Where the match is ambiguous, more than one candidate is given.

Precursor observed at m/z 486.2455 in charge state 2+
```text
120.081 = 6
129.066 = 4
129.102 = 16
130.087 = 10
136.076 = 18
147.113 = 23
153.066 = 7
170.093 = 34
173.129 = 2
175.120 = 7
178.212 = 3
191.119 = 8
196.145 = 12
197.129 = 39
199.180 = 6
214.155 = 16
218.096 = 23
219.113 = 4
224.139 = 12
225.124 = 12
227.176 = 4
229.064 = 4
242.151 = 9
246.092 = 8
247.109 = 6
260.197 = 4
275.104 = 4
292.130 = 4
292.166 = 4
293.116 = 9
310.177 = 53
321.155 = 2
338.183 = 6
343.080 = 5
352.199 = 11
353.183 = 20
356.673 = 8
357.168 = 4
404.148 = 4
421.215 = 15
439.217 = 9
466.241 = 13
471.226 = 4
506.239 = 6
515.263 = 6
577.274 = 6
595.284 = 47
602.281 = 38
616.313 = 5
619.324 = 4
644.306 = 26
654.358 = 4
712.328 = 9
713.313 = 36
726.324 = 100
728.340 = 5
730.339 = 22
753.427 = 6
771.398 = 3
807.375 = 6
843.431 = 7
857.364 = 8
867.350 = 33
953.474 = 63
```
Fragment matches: 129.102 y1-H2O+ | 130.087 y1-NH3+ | 136.076 Imm-Y | 147.113 y1+ | 214.155 a2+ | 224.139 b2-H2O+ | 225.124 b2-NH3+ | 242.151 b2+ | 275.104 int(YE-H2O) | 292.130 int(QY) | 292.166 y2-H2O+ | 293.116 int(YE) | 310.177 y2+ | 352.199 b3-H2O+ | 353.183 b3-NH3+ | 356.673 y5-H2O++ | 357.168 y5-NH3++ | 421.215 y3-H2O+ | 439.217 y3+ | 515.263 b4-H2O+ | 602.281 y4+ | 644.306 b5-H2O+ | 712.328 y5-H2O+ | 713.313 y5-NH3+ | 730.339 y5+ | 807.375 b6-H2O+ | 843.431 y6+
Call: QLQYEYK
Confidence: 99%
Theoretical neutral mass: 970.4760 Da
Share of listed intensity explained: 45%
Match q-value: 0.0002
Residues the ladder does not order: none

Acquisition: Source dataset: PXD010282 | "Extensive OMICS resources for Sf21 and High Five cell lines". Organisms in this study: Spodoptera frugiperda and Trichoplusia ni. Sample conditions: strain: High Five; material: cells; extract: tryptic peptides, high pH reversed-phase prefractionated; method: MaxQuant Andromeda peak list, HCD FTMS. Cleaved with trypsin. The peak lists were processed by MaxQuant, which moves fragments of known charge to their 1+ m/z.